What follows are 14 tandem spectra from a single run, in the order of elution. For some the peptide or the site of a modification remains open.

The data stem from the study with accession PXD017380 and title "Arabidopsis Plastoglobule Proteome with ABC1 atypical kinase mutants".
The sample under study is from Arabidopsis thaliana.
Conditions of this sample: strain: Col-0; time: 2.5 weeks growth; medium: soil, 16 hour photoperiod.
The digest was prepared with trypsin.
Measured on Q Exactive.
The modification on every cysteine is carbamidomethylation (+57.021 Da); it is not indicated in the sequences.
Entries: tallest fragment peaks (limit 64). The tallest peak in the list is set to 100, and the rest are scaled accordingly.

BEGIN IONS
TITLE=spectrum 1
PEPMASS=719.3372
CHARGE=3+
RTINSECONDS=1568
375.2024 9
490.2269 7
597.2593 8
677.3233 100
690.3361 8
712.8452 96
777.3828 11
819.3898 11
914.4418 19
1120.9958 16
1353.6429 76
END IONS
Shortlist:
- STDSQNVAPVQDHSLSDAER (fairly high)
Elemental formula: C86H138N28O37 | Precursor error: +5.6 ppm | Intensity explained: 93%
Peak annotations: {"y3": 375.2024, "y4": 490.2269, "y12^2": 677.3233, "y6": 690.3361, "y13^2": 712.8452, "y7": 777.3828, "y15^2": 819.3898, "y8": 914.4418, "y12": 1353.6429}

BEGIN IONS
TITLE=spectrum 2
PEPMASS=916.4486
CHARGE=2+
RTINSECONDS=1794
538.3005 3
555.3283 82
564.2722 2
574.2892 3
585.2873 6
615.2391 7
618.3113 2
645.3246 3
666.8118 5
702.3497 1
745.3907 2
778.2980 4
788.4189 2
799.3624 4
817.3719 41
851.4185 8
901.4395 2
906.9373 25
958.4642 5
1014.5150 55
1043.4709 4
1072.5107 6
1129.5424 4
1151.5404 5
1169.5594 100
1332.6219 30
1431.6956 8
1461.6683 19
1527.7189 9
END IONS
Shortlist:
- VASIEYPNGSGSDPPSVR (fairly high)
Elemental formula: C78H122N22O29 | Precursor error: +4.3 ppm | Intensity explained: 60%
Peak annotations: {"y5-NH3": 538.3005, "y5": 555.3283, "y12^2": 585.2873, "b6-H2O": 645.3246, "y13^2": 666.8118, "y9": 901.4395, "y10": 958.4642, "y11": 1072.5107, "y12-H2O": 1151.5404, "y12": 1169.5594, "y13": 1332.6219, "y14": 1461.6683}

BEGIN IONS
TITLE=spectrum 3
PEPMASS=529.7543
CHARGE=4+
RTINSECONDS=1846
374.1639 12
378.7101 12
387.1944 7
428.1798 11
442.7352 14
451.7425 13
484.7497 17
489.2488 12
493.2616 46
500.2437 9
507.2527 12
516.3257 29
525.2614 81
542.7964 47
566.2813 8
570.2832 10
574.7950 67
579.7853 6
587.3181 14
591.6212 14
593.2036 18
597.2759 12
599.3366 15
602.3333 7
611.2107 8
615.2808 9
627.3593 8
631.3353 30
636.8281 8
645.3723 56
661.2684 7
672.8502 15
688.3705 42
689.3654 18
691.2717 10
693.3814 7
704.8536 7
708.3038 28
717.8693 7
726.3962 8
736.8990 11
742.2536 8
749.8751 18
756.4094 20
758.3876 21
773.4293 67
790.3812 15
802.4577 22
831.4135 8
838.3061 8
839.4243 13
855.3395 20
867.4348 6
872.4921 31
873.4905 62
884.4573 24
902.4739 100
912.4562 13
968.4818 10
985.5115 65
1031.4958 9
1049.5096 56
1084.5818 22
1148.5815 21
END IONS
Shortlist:
- LMEYGNM[Oxidation]LVM[Oxidation]EQENVKR (high)
Elemental formula: C88H146N24O30S3 | Precursor error: +3.9 ppm | Intensity explained: 66%
Peak annotations: {"y6-NH3^2": 378.7101, "y7-H2O^2": 442.7352, "y7^2": 451.7425, "y8-CH4SO^2": 493.2616, "y4": 516.3257, "y8^2": 525.2614, "y9-CH4SO^2": 542.7964, "y9-NH3^2": 566.2813, "y9^2": 574.7950, "y10-CH4SO^2": 599.3366, "y5-H2O": 627.3593, "y10^2": 631.3353, "y5": 645.3723, "y11-CH4SO^2": 672.8502, "b6-NH3": 691.2717, "y11^2": 704.8536, "b6": 708.3038, "y6-NH3": 756.4094, "y13-CH4SO^2": 758.3876, "y6": 773.4293, "y13^2": 790.3812, "b7-NH3": 838.3061, "b7": 855.3395, "y7-H2O": 884.4573, "y7": 902.4739, "y8-CH4SO": 985.5115, "y8-H2O": 1031.4958, "y8": 1049.5096, "y9-CH4SO": 1084.5818, "y9": 1148.5815}

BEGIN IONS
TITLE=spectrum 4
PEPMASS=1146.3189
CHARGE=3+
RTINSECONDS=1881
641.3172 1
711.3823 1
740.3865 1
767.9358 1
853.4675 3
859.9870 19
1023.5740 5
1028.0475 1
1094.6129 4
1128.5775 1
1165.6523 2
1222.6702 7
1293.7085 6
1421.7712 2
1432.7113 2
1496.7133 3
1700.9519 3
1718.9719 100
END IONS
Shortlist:
- GLSHFPTASEGVLPLLVMNTVVSITLLKNMVR (low)
Peak annotations: {"b7": 740.3865, "b17^2": 859.9870, "b17-H2O": 1700.9519, "b17": 1718.9719}

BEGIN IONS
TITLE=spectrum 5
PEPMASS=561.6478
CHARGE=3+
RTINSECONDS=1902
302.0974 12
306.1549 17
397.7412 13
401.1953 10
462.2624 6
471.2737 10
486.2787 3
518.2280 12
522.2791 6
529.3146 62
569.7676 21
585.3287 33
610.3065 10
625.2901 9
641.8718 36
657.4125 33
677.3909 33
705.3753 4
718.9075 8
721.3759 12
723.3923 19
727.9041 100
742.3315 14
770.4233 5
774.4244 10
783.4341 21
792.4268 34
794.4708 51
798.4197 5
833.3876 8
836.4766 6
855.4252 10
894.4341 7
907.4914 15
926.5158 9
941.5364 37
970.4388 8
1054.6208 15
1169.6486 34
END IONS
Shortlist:
- VETAIDLFHKPSGIR (high)
Elemental formula: C76H123N21O22 | Precursor error: +3.8 ppm | Intensity explained: 69%
Peak annotations: {"y7^2": 397.7412, "y8-H2O^2": 462.2624, "y8^2": 471.2737, "y5": 529.3146, "y10^2": 585.3287, "y11^2": 641.8718, "y6": 657.4125, "y12^2": 677.3909, "y13-H2O^2": 718.9075, "y13^2": 727.9041, "y14-H2O^2": 783.4341, "y14^2": 792.4268, "y7": 794.4708, "y8": 941.5364, "y9": 1054.6208, "y10": 1169.6486}

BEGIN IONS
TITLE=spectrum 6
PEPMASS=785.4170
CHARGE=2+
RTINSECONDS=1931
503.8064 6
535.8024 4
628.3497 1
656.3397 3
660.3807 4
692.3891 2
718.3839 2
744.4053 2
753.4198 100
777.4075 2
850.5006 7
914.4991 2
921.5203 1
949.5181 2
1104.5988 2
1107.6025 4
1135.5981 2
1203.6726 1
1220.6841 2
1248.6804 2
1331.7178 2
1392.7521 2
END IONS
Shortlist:
- GEVVDRPPVWLM[Oxidation]R (fairly high)
Elemental formula: C70H112N20O19S | Precursor error: +3.9 ppm | Intensity explained: 90%
Peak annotations: {"y8-CH4SO^2": 503.8064, "y8^2": 535.8024, "a6": 628.3497, "b6": 656.3397, "y11^2": 692.3891, "prec-CH4SO^2": 753.4198, "y7-CH4SO": 850.5006, "y7": 914.4991, "a9": 921.5203, "b9": 949.5181, "a10": 1107.6025, "b10": 1135.5981, "a11": 1220.6841, "b11": 1248.6804, "b12-CH4SO": 1331.7178}

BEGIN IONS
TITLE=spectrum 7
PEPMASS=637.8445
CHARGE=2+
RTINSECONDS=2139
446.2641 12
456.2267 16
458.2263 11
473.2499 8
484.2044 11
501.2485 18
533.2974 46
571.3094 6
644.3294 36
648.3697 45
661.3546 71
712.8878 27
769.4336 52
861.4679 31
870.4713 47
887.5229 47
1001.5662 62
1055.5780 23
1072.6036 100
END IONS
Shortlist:
- AMANLIQSELGK (high)
Elemental formula: C54H95N15O18S | Precursor error: +3.5 ppm | Intensity explained: 64%
Peak annotations: {"y4": 446.2641, "internal IQSE": 458.2263, "b5": 501.2485, "y5": 533.2974, "y6-NH3": 644.3294, "y6": 661.3546, "y8": 887.5229, "y9": 1001.5662, "y10-NH3": 1055.5780, "y10": 1072.6036}

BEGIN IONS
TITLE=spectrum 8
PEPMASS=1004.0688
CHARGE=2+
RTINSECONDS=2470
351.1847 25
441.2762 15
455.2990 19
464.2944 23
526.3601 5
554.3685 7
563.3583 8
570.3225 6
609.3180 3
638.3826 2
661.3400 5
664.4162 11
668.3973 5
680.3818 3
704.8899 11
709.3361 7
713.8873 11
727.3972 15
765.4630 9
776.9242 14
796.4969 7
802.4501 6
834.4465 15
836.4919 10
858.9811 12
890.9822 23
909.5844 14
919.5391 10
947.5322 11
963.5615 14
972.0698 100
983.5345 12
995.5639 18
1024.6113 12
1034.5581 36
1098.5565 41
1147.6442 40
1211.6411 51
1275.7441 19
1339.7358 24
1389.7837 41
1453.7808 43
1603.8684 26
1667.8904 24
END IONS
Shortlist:
- ILIDVNKIDM[Oxidation]ATTVLGFK (high)
Elemental formula: C91H155N21O27S | Precursor error: +5.4 ppm | Intensity explained: 89%
Peak annotations: {"internal LIDV": 441.2762, "internal VNKI": 455.2990, "y4": 464.2944, "a5": 526.3601, "b5": 554.3685, "y5": 563.3583, "y6": 664.4162, "b6": 668.3973, "b13-H2O^2": 713.8873, "y13^2": 727.3972, "y7": 765.4630, "y14^2": 776.9242, "b7": 796.4969, "y15^2": 834.4465, "y8": 836.4919, "y16-CH4SO^2": 858.9811, "y16^2": 890.9822, "b8": 909.5844, "y17^2": 947.5322, "prec-CH4SO^2": 972.0698, "y9": 983.5345, "prec-NH3^2": 995.5639, "b9": 1024.6113, "y10-CH4SO": 1034.5581, "y10": 1098.5565, "y11-CH4SO": 1147.6442, "y11": 1211.6411, "y12-CH4SO": 1275.7441, "y12": 1339.7358, "y13-CH4SO": 1389.7837, "y13": 1453.7808, "y15-CH4SO": 1603.8684, "y15": 1667.8904}

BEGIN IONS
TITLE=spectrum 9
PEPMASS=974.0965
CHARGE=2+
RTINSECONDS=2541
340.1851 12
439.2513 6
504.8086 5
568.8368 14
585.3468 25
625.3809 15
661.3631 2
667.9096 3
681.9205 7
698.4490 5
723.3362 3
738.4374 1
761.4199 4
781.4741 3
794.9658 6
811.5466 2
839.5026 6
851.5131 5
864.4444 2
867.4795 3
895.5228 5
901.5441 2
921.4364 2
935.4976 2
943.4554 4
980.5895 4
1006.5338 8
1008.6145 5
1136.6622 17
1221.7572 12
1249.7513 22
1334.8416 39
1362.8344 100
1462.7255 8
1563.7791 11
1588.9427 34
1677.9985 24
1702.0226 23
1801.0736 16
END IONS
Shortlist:
- IRPPGFINLQILPELVK (high)
Elemental formula: C93H155N23O22 | Precursor error: +3.5 ppm | Intensity explained: 79% | Protein's organism: Arabidopsis thaliana
Peak annotations: {"b8-H2O^2": 439.2513, "b9^2": 504.8086, "b10^2": 568.8368, "b11^2": 625.3809, "b12^2": 681.9205, "y6": 698.4490, "b7": 781.4741, "b14^2": 794.9658, "y7": 811.5466, "y15^2": 839.5026, "b15^2": 851.5131, "b8": 895.5228, "b9": 1008.6145, "b10": 1136.6622, "a11": 1221.7572, "b11": 1249.7513, "a12": 1334.8416, "b12": 1362.8344, "b14": 1588.9427, "y15": 1677.9985, "b15": 1702.0226, "b16": 1801.0736}

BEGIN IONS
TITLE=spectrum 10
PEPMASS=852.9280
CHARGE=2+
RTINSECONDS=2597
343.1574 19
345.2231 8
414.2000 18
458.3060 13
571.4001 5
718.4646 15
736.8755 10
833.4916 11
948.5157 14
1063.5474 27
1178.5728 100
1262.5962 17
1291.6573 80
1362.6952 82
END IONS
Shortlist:
- DVQALDDDDFILIGR (high)
Elemental formula: C74H117N19O27 | Precursor error: +2.8 ppm | Intensity explained: 91%
Peak annotations: {"y3": 345.2231, "b4": 414.2000, "y4": 458.3060, "y5": 571.4001, "y6": 718.4646, "y13-H2O^2": 736.8755, "y7": 833.4916, "y8": 948.5157, "y9": 1063.5474, "y10": 1178.5728, "y11": 1291.6573, "y12": 1362.6952}

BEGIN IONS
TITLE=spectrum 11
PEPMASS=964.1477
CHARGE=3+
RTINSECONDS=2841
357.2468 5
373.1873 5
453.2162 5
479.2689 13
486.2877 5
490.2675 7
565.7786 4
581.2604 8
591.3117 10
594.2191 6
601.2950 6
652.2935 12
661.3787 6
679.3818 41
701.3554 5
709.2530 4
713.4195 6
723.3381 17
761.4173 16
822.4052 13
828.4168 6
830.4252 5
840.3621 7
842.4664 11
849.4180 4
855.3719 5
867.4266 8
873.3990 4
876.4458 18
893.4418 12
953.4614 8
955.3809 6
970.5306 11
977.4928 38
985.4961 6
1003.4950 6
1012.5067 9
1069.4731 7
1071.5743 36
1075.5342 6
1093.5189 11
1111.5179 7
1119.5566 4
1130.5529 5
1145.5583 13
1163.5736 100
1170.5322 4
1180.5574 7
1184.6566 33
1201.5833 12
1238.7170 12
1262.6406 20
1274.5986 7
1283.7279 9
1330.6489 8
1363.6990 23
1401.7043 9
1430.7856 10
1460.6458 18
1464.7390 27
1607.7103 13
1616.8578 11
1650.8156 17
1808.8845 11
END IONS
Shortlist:
- GVFSFTLDPM[Oxidation]YGEFVLTQENIEIPK (high)
Elemental formula: C134H200N28O41S | Precursor error: +2.3 ppm | Intensity explained: 28%
Peak annotations: {"y3": 357.2468, "b4-H2O": 373.1873, "y4": 486.2877, "y6": 713.4195, "y7": 842.4664, "b8-H2O": 849.4180, "b8": 867.4266, "y8": 970.5306, "y17-H2O^2": 1003.4950, "y17^2": 1012.5067, "y9": 1071.5743, "b10-H2O": 1093.5189, "b10": 1111.5179, "y10": 1184.6566, "b11": 1274.5986, "y11": 1283.7279, "y12": 1430.7856, "b13": 1460.6458, "b14": 1607.7103, "y14": 1616.8578}

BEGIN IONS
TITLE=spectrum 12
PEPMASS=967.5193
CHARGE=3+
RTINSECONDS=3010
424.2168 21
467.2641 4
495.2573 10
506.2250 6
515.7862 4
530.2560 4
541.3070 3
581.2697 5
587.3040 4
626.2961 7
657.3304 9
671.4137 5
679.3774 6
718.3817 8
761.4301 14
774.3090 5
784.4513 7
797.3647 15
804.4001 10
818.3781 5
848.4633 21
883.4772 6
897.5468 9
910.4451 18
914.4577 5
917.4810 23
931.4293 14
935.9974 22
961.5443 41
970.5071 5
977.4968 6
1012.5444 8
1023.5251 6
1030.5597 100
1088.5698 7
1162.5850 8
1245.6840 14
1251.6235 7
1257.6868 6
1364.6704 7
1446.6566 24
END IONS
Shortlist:
- FPDFPTVLIPPTAGAMGNIISSAIM[Oxidation]VPK (fairly high)
Elemental formula: C134H214N30O37S2 | Precursor error: +4.6 ppm | Intensity explained: 55%
Peak annotations: {"internal PPTAGA": 495.2573, "internal PDFPTV": 657.3304, "y7": 761.4301, "b7": 804.4001, "y8": 848.4633, "y9-CH4SO": 897.5468, "b8": 917.4810, "y19^2": 935.9974, "y9": 961.5443, "b9-H2O": 1012.5444, "b9": 1030.5597, "y12": 1245.6840}

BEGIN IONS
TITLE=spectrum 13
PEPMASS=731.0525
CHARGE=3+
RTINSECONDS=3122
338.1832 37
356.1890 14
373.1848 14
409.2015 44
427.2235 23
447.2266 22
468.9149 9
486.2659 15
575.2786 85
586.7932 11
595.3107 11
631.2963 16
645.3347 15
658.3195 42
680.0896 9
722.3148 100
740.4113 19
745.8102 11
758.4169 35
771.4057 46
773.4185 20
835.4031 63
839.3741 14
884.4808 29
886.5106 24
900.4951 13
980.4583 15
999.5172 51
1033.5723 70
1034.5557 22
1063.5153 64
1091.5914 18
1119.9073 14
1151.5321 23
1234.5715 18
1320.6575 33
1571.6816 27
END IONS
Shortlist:
- LADIMTILGSIDIIM[Oxidation]GEVDR (fairly high)
Elemental formula: C94H163N23O32S2 | Precursor error: +3.7 ppm | Intensity explained: 55% | Protein's organism: Arabidopsis thaliana
Peak annotations: {"y7-H2O^2": 409.2015, "y5": 575.2786, "b6": 645.3347, "y6-CH4SO": 658.3195, "y6": 722.3148, "b7-H2O": 740.4113, "b7": 758.4169, "y7-CH4SO": 771.4057, "y7": 835.4031, "y9-CH4SO": 999.5172, "y9": 1063.5153, "y12": 1320.6575}

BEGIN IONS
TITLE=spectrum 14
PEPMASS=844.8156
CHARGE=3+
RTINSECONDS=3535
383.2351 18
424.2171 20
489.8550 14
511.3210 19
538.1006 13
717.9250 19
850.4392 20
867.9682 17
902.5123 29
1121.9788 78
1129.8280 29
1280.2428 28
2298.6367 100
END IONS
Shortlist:
- [Gln->pyro-Glu]-QALQVPLDLESALGLVPFFKPPGL (low)
Peak annotations: {"y4": 383.2351, "b4": 424.2171, "y5": 511.3210, "y8": 902.5123}